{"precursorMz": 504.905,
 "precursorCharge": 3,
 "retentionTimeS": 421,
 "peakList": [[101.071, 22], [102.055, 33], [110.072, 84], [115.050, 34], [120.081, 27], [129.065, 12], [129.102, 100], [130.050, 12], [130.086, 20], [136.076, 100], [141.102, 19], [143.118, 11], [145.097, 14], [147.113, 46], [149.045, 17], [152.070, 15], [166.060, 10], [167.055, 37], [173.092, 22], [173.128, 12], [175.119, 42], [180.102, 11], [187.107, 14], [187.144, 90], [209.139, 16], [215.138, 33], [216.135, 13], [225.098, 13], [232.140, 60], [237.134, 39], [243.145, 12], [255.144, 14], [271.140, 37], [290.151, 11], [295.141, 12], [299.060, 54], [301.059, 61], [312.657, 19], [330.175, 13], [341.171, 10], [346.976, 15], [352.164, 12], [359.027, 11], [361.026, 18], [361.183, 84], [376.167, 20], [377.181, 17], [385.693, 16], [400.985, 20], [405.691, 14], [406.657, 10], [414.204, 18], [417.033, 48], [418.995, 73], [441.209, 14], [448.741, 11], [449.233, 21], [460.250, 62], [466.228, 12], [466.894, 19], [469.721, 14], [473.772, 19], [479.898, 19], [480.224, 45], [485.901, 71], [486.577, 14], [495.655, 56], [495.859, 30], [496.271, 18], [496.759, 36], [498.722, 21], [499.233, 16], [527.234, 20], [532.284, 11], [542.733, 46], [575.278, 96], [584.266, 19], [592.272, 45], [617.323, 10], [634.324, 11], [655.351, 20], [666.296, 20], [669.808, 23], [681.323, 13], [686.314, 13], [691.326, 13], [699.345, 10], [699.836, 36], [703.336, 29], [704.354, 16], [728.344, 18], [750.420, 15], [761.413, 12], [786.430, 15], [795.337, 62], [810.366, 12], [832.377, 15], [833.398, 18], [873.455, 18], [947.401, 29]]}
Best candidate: SK[GG]VHDEQDVEGR (confidence 99%)
Molecular formula: C60H97N21O25
Monoisotopic mass: 1511.6964 Da
Share of listed intensity explained: 29%
Cleavages seen: 10 of 11
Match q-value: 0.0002
Residues whose order the peaks leave open: S1-K2
Explained peaks: imm(Q) = 101.07, imm(E) = 102.06, imm(H) = 110.07, y1 = 175.12, y2 = 232.14, b2 = 330.18, b5^2 = 341.17, y3 = 361.18, b6^2 = 405.69, y4 = 460.25, b7^2 = 469.72, prec-17^3 = 499.23, b8^2 = 527.23, y9^2 = 542.73, y5 = 575.28, y10^2 = 592.27, b11^2 = 669.81, b5 = 681.32, y6-17 = 686.31, y6 = 703.34, b6 = 810.37, y7 = 832.38, y8 = 947.40

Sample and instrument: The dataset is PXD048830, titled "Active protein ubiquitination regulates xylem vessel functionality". Source organism: Arabidopsis thaliana. Conditions of this sample: material: seedling; treatment: dexamethasone (DEX); dose: 10 uM; time: 6 h; medium: Murashige and Skoog medium; extract: ubiquitin remnant (K-ε-GG) peptide immunoprecipitation. The protease used was trypsin. Instrument = Q Exactive Plus; fragmentation = HCD.